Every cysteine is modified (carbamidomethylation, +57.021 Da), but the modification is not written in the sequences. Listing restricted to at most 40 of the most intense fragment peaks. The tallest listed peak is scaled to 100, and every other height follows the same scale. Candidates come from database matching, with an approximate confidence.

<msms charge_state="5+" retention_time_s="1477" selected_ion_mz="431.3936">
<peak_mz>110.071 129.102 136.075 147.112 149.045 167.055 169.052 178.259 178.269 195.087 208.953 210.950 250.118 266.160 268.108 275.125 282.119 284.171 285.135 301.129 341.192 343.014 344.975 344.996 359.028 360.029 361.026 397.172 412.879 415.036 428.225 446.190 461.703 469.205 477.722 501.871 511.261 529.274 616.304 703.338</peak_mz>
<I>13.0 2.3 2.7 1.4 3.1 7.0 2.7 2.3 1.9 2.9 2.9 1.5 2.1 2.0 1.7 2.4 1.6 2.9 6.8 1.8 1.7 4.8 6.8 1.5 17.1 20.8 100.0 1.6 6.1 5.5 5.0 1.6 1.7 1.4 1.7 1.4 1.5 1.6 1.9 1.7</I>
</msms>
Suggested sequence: NYHQTSHHGHHNSSTSGHK (0.99)
Calculated mass: 2151.9332 Da | Matched intensity: 18% | Bonds covered: 9 of 18 | Protein match: PAB1-binding protein 1 (PBP1, P53297) | Observed mass: 2151.932 Da
Assigned peaks: 147.112: y1 | 284.171: y2 | 341.192: y3 | 428.225: y4 | 529.274: y5 | 616.304: y6 | 703.338: y7 | 477.722: y9^2+ | 446.190: b11^3+ | 129.102: y1-18 | 266.160: y2-18 | 511.261: y5-18 | 469.205: y9-17^2+ | 250.118: a2 | 110.071: imm H | 136.075: imm Y

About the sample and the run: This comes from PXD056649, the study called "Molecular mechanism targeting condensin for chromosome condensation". The biological material was derived from Saccharomyces cerevisiae. Recorded for this sample: material: recombinant full-length Sgo1 with condensin holo-complex; treatment: BS3 crosslinking; extract: gel band, GluC then trypsin digest. Digestion was done with trypsin. MS used: Orbitrap Fusion Lumos.